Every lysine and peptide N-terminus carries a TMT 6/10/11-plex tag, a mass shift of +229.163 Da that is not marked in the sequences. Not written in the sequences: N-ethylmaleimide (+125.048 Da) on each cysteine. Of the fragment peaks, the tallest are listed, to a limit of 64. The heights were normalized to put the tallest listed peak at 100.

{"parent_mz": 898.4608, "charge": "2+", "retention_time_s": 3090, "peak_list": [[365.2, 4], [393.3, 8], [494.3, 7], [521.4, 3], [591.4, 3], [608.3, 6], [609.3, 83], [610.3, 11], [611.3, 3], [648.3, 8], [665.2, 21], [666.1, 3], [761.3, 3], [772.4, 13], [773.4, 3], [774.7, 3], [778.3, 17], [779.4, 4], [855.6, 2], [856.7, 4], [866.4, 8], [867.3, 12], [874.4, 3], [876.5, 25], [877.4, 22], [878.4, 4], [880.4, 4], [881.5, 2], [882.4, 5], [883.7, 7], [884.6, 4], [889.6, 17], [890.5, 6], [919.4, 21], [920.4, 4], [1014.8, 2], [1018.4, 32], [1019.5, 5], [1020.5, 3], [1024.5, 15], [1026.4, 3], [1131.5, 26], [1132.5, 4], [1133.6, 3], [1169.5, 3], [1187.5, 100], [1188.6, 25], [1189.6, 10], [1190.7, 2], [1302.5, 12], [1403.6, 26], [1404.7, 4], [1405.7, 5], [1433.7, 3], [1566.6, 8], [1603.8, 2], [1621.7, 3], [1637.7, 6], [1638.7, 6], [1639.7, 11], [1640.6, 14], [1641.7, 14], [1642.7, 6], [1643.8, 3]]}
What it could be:
1. YTDYFVIGSGTSTR (confidence 99%)
Modifications: only the fixed ones
Elemental formula: C78[13C]4H123N18[15N]O26
Precursor mass error: +4.4 ppm
Matched intensity: 75%
Cleavages seen: 10 of 13
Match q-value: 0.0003
From protein: Mitochondrial assembly of ribosomal large subunit protein 1 (Malsu1, Q9CWV0)
Position in protein: 114-127
Taxon: Mus musculus
Measured neutral mass: 1794.907 Da
Residues the ladder does not order: S9-T11, S12-T13
Matched peaks: y6+ (608.3); y7+ (665.2); y8+ (778.3); y9+ (877.4); y10+ (1024.5); y11+ (1187.5); y12+ (1302.5); y13+ (1403.6); b1+ (393.3); b2+ (494.3); b3+ (609.3); b4+ (772.4); b5+ (919.4); b6+ (1018.4); b7+ (1131.5); b8+ (1188.6); b11+ (1433.7); b13+ (1621.7); y7-NH3+ (648.3); y8-NH3+ (761.3); y11-H2O+ (1169.5); b13-H2O+ (1603.8); a1+ (365.2); a11+ (1405.7); precursor-H2O++ (889.6); b3+ iso1 (610.3); y7+ iso1 (666.1); b4+ iso1 (773.4); y8+ iso1 (779.4); y9+ iso1 (878.4); b5+ iso1 (920.4); b6+ iso1 (1019.5); b7+ iso1 (1132.5); b8+ iso1 (1189.6); y13+ iso1 (1404.7)

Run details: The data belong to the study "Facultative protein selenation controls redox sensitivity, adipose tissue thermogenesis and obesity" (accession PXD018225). This one is from Mus musculus. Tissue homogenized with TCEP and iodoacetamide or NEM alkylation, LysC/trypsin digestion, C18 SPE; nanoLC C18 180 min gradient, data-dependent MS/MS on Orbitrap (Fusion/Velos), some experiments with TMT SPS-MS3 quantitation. The protease here was trypsin. Mass spectrometer: LTQ Orbitrap Velos. Fragmentation method: CID. Low-resolution MS/MS; allow 0.5 m/z on fragment masses.